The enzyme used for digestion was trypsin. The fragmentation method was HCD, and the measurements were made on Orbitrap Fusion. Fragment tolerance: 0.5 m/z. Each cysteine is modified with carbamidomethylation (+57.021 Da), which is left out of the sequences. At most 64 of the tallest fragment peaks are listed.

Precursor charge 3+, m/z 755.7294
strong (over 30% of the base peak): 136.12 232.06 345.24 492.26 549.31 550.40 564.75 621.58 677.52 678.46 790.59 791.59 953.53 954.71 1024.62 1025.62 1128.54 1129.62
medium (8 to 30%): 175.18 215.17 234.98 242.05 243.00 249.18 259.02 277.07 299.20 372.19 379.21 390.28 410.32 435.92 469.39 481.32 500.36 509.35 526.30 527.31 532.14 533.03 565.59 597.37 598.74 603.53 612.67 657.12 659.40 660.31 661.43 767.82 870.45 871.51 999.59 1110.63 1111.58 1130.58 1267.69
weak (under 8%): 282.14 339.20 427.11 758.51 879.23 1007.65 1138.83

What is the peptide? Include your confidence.
QGLQVACLEEIAYLQGFIGR
Conf.: 99%
Other candidates: nothing close

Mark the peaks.
y1: 175.18
y2: 232.06
y3: 345.24
y4: 492.26
y5: 549.31
y6: 677.52
y6^2: 339.20
y7: 790.59
y8: 953.53
y9: 1024.62
b3: 299.20
b4: 427.11
b5: 526.30
b6: 597.37
b7^2: 379.21
b8^2: 435.92
b9: 999.59
b9^2: 500.36
b10: 1128.54
b10^2: 564.75
b11^2: 621.58
b12^2: 657.12
y2-NH3: 215.17
y6-H2O: 659.40
y6-NH3: 660.31
y9-NH3: 1007.65
b3-NH3: 282.14
b5-NH3: 509.35
b8 or y15^2: 870.45
Y immonium: 136.12
b5+i: 527.31
y5+i: 550.40
y6+i: 678.46
y8+i: 954.71
y9+i: 1025.62
b10+i: 1129.62